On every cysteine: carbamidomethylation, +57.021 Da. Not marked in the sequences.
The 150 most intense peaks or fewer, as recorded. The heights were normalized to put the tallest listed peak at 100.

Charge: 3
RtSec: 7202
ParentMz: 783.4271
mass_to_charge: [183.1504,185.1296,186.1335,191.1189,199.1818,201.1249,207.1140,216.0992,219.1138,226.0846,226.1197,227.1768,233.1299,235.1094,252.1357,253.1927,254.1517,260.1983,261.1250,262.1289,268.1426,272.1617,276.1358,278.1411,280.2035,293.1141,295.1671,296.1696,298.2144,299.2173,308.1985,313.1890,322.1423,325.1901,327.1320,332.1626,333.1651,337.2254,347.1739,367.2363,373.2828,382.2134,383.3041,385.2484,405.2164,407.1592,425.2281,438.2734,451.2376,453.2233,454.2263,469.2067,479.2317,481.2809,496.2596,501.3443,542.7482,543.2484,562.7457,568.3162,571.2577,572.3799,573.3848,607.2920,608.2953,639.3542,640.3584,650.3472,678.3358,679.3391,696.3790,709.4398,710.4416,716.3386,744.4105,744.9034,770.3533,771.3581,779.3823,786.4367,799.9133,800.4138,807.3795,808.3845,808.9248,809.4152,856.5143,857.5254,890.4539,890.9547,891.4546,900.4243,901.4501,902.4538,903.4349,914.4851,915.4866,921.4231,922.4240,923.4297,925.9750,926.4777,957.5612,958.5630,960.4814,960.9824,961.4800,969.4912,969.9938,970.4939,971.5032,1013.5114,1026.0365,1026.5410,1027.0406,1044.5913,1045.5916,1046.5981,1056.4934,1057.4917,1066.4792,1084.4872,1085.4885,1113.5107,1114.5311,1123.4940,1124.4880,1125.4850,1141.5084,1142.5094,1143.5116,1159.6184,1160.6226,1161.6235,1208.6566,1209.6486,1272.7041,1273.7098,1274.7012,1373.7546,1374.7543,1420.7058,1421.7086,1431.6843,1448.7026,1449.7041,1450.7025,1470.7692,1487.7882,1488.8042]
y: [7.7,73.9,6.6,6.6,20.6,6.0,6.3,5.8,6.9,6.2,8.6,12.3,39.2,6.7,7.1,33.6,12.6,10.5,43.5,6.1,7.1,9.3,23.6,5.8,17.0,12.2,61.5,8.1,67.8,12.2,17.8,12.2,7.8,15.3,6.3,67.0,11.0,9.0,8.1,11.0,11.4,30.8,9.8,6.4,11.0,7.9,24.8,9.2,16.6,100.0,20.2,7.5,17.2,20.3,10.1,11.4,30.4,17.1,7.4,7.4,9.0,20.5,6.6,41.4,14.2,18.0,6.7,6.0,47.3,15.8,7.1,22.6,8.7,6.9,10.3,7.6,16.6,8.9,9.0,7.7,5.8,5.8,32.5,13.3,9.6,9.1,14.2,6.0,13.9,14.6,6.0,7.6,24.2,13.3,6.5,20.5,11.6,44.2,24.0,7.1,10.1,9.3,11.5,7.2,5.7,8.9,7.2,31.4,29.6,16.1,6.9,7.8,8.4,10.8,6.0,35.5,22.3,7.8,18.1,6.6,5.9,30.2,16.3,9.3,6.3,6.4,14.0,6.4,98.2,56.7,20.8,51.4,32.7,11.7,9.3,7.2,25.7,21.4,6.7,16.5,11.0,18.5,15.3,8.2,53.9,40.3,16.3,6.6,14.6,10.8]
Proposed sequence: LALLSAYENTLDSTFHAQLLK, 99%
Mods: none
Elemental formula: C107H170N26O33
Monoisotopic mass: 2347.2424 Da
Error: +7.3 ppm
Cleavages seen: 18 of 20
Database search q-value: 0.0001
Precursor neutral mass: 2347.259 Da
Interpreted peaks:
ion	m/z
b2	185.13
b3	298.21
y10	1159.62
y9	1044.59
y10 13C	1160.62
y17^2	969.49
y17^2 13C	969.99
y11	1272.70
y6	709.44
y9 13C	1045.59
y11 13C	1273.71
y5	572.38
b3-H2O	280.20
y12	1373.75
y17^2 13C2	970.49
y15^2 13C	890.95
y13	1487.79
y7	856.51
y15^2	890.45
LSA-H2O internal	254.15
b3 13C	299.22
AQL internal	313.19
y10 13C2	1161.62
y8	957.56
y3	373.28
y4	501.34
y12 13C	1374.75
y18^2 13C	1026.54
y13 13C	1488.80
y2	260.20
y13^2	744.41
y16^2	925.98
y14^2	808.92
LSA internal	272.16
y16^2 13C	926.48
y17-NH3^2	960.98
y6 13C	710.44
y18^2	1026.04
YEN internal	407.16
y9 13C2	1046.60
SAY internal	322.14
y17-NH3^2 13C	961.48
y8 13C	958.56
y5 13C	573.38
b2 13C	186.13
y13-NH3	1470.77
ALLS internal	385.25
y7 13C	857.53
y15^2 13C2	891.45
y18^2 13C2	1027.04
y14-H2O^2	799.91
y14-H2O^2 13C	800.41
y17-H2O^2	960.48

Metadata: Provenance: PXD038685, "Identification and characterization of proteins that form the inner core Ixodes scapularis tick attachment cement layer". The study covers Ixodes scapularis and Oryctolagus cuniculus. Sample conditions: extract: urea protein extract, trypsin digest. Enzyme used for proteolysis: trypsin. Tandem mass spectra were obtained on Q Exactive HF.